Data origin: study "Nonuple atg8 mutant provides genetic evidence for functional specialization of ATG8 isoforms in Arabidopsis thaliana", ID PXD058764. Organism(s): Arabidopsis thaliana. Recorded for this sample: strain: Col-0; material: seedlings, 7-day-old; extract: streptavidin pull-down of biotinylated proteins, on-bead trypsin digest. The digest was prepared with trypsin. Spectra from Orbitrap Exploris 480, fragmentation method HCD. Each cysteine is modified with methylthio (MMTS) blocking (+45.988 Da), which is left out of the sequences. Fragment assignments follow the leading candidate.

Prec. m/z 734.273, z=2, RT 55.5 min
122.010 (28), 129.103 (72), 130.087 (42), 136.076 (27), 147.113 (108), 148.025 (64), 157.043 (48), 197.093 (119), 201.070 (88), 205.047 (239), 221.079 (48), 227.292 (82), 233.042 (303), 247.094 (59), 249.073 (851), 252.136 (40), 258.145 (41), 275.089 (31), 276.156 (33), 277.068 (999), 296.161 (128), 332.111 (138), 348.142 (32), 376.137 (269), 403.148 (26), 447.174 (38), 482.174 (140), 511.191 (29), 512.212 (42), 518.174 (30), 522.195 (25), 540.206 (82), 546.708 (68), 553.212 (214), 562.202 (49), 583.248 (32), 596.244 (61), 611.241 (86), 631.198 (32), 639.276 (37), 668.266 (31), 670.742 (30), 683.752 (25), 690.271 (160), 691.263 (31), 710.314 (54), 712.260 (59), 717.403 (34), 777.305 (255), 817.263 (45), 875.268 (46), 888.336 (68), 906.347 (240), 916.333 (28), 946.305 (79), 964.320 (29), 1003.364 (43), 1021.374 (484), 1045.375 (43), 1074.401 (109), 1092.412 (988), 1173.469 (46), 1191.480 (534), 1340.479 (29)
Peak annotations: 147.11 [y1 +K], 276.16 [y2 +E], 482.17 [y4 +GC], 553.21 [y5 +A], 690.27 [y6 +H], 777.31 [y7 +S], 906.35 [y8 +E], 1021.37 [y9 +D], 511.19 [y9²⁺], 1092.41 [y10 +A], 546.71 [y10²⁺], 1191.48 [y11 +V], 596.24 [y11²⁺], 1340.48 [y12 +C], 670.74 [y12²⁺], 277.07 [b2 +[Delta:H(2)C(2)]-TC], 376.14 [b3 +V], 447.17 [b4 +A], 562.20 [b5 +D], 129.10 [y1-H2O], 130.09 [y1-NH3], 258.15 [y2-H2O], 888.34 [y8-H2O], 1003.36 [y9-H2O], 1074.40 [y10-H2O], 1173.47 [y11-H2O], 249.07 [a2], 348.14 [a3], 332.11 [internal-DES], 403.15 [internal-ADES]
Best hit: [Delta:H(2)C(2)]-TCVADESHAGCEK, probability 75%